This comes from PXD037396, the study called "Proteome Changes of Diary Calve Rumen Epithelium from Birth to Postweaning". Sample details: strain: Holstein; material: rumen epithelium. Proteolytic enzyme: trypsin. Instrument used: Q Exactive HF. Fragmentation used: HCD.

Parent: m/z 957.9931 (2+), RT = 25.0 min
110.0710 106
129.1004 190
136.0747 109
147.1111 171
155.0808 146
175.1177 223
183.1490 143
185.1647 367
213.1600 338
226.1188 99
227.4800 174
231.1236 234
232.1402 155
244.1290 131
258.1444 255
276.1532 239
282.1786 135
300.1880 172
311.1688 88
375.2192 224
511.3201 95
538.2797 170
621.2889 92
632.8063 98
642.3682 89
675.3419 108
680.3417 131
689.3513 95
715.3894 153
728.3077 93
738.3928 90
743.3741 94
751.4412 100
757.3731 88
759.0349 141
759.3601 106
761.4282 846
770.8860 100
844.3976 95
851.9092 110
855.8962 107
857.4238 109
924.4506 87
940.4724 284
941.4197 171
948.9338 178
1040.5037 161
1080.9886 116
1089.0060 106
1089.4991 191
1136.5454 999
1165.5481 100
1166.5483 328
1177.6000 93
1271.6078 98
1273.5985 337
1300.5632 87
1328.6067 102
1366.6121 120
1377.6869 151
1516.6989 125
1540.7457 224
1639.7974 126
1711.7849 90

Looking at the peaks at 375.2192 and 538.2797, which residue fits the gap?
It works out to 163.0605, which fits tyrosine (Y) (residue mass 163.0633).

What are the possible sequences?
  VISVDKHPDADSLYVEK (99%)

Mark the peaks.
m/z 147.1111: y1
m/z 276.1532: y2
m/z 375.2192: y3
m/z 538.2797: y4
m/z 738.3928: y6
m/z 924.4506: y8
m/z 1136.5454: y10
m/z 1273.5985: y11
m/z 1516.6989: y13
m/z 851.9092: y15^2
m/z 213.1600: b2
m/z 300.1880: b3
m/z 642.3682: b6
m/z 1177.6000: b11
m/z 632.8063: b12^2
m/z 1377.6869: b13
m/z 689.3513: b13^2
m/z 1540.7457: b14
m/z 770.8860: b14^2
m/z 1639.7974: b15
m/z 129.1004: y1-H2O
m/z 258.1444: y2-H2O
m/z 282.1786: b3-H2O
m/z 761.4282: b7-H2O
m/z 680.3417: b13-H2O^2
m/z 185.1647: a2
m/z 244.1290: int DK
m/z 110.0710: imm H
m/z 136.0747: imm Y

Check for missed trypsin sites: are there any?
n = 1; after K6.

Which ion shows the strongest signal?
m/z 1136.5454, ion y10, the last 10 residues (PDADSLYVEK), charge 1+.

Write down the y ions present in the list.
y1, y2, y3, y4, y6, y8, y10, y11, y13 and y15.

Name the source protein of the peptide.
Tyrosine--tRNA ligase, cytoplasmic (YARS1, Q29465), residues 375 to 391; the same sequence is also encoded elsewhere (other genes: 1).